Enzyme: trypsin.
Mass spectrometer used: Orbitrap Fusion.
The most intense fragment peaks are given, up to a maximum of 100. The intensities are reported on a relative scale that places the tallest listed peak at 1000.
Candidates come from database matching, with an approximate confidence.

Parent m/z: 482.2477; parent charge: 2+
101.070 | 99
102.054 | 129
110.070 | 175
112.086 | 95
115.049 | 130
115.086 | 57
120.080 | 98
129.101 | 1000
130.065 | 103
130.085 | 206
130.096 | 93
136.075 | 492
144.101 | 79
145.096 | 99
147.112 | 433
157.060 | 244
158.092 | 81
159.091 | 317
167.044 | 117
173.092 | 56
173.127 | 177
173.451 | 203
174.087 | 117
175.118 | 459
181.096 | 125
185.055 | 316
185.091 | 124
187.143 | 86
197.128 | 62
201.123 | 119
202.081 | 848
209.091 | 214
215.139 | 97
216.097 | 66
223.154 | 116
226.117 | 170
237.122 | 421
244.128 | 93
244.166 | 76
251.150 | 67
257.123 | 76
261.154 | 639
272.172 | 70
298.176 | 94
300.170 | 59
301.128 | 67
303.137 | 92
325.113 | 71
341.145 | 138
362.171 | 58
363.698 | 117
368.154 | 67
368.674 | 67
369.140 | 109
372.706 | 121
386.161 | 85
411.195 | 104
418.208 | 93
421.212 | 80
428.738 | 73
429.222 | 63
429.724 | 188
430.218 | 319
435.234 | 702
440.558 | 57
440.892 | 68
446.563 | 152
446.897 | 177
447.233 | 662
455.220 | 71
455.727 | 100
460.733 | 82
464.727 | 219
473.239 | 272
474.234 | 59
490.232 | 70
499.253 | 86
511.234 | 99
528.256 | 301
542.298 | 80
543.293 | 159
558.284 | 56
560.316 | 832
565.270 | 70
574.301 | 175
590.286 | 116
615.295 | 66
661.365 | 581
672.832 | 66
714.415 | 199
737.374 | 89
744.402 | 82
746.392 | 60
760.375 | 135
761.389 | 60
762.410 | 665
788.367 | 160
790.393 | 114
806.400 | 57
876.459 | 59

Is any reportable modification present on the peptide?
Negative.

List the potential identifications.
SNTTLWNK
Confidence in the match: almost certain

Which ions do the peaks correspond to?
y1-H2O+: 129.10
y1-NH3+: 130.09
y1+: 147.11
Imm-W: 159.09
a2+: 174.09
b2-NH3+: 185.06
b2+: 202.08
y2-NH3+: 244.13
y2+: 261.15
y6-H2O++: 372.71
b4-H2O+: 386.16
y3-H2O+: 429.22
y7-H2O++: 429.72
y7-NH3++: 430.22
y3+: 447.23
precursor-H2O++: 473.24
b5-H2O+: 499.25
y4-NH3+: 543.29
y4+: 560.32
y5+: 661.37
y6-H2O+: 744.40
y6+: 762.41
y7+: 876.46

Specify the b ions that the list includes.
b2.

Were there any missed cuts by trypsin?
None present.

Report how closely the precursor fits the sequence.
Calculated m/z 482.2483 implies an error of -1.3 ppm.

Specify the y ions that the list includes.
y1, y2, y3, y4, y5, y6 and y7.